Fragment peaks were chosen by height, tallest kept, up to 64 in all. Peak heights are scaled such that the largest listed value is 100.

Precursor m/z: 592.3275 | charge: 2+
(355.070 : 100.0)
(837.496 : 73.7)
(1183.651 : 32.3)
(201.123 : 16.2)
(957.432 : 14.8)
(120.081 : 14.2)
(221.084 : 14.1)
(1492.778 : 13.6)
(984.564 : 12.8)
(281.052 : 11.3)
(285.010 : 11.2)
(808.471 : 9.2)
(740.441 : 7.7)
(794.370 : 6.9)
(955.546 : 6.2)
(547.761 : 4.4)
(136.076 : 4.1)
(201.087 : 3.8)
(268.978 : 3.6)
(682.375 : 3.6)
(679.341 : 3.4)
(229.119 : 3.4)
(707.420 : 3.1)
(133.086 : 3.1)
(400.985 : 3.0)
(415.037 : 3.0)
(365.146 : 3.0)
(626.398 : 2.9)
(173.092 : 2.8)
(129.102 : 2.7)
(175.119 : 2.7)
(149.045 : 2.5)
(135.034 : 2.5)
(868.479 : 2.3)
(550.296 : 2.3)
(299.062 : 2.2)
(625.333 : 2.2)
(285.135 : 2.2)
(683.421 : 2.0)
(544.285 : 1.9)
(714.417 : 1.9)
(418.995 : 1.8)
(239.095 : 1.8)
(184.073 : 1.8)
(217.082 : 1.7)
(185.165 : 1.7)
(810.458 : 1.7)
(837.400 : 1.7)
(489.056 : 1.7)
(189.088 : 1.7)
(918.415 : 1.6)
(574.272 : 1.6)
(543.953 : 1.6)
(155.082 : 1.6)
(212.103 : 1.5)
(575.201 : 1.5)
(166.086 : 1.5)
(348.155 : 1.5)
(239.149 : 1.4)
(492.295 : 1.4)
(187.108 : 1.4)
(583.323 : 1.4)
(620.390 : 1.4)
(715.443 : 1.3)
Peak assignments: 175.119 is y1 +R, 492.295 is y4 +GLF, 620.390 is y5 +K, 707.420 is y6 +S, 808.471 is y7 +T, 955.546 is y8 +F, 229.119 is b2 +DL, 201.123 is a2, 583.323 is parent-H2O++, 1183.651 is parent, 120.081 is Imm-F
Call: DLFTSKGLFR, probability 90%
Precursor mass error: +0.6 ppm
Matched intensity: 20%
Bond coverage: 6 of 9
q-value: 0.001
Precursor neutral mass: 1182.640 Da
Order not fixed by the main ion series: D1-L2, G7-F9

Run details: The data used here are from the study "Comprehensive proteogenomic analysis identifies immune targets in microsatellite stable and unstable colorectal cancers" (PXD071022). The sample under study is from Homo sapiens. Experimental condition: material: primary tumor tissue (colon); clinical group: colorectal adenocarcinoma; extract: HLA class I peptides (W6/32 immunoprecipitation). Protease digestion: not performed. Source instrument: Orbitrap Ascend.